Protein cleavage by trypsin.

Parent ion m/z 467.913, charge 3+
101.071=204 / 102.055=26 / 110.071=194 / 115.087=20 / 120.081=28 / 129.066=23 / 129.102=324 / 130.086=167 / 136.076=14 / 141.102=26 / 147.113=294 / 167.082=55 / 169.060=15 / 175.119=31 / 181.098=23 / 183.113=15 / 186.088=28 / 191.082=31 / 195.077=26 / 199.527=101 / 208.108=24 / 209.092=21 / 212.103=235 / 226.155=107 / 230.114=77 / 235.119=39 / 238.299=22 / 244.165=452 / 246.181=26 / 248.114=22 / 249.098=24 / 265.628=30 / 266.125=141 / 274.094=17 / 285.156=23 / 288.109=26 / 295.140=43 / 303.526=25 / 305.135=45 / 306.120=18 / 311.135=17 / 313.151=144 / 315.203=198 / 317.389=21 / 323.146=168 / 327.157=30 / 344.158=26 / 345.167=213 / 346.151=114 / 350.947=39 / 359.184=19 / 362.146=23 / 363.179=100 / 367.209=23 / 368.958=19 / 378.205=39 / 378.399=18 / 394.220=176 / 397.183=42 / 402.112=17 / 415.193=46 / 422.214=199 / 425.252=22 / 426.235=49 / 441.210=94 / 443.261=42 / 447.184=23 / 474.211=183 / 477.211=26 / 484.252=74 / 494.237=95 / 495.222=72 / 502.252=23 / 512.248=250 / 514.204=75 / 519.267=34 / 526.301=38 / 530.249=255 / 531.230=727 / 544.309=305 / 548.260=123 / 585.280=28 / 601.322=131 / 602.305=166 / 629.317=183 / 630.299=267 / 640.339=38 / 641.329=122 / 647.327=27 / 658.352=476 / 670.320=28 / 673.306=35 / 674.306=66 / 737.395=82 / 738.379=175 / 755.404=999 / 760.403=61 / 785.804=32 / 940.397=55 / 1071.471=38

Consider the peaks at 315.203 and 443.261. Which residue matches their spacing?
That is a gap of 128.058, so it matches glutamine (Q) (residue mass 128.059).

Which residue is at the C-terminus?
Lysine, written K.

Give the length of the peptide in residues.
It has 13 residues.

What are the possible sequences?
  QPHQGVPNTQAPK (very strong, 99%)

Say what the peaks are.
a1 (101.071), imm. H (110.071), y1-H2O (129.102), y1-NH3 (130.086), y1 (147.113), int QG (186.088), b2-H2O (208.108), b2-NH3 (209.092), int PN (212.103), y2-H2O (226.155), int TQ (230.114), int PH (235.119), y2 (244.165), b5-H2O 2+ (265.628), int HQ (266.125), int QGV (285.156), int PNT-H2O (295.140), int PNT (313.151), y3 (315.203), int HQG (323.146), int NTQ (344.158), b3-H2O (345.167), b3-NH3 (346.151), b3 (363.179), y7 2+ (378.205), int NTQA (415.193), int HQGV (422.214), y4-H2O (425.252), y4-NH3 (426.235), int PNTQ (441.210), y4 (443.261), b4-NH3 (474.211), int PNTQA (512.248), int PHQGV (519.267), y5-H2O (526.301), b5-H2O (530.249), b5-NH3 (531.230), y5 (544.309), b5 (548.260), b6-H2O (629.317), b6-NH3 (630.299), y6-H2O (640.339), y6-NH3 (641.329), b6 (647.327), y6 (658.352), y7-H2O (737.395), y7-NH3 (738.379), y7 (755.404)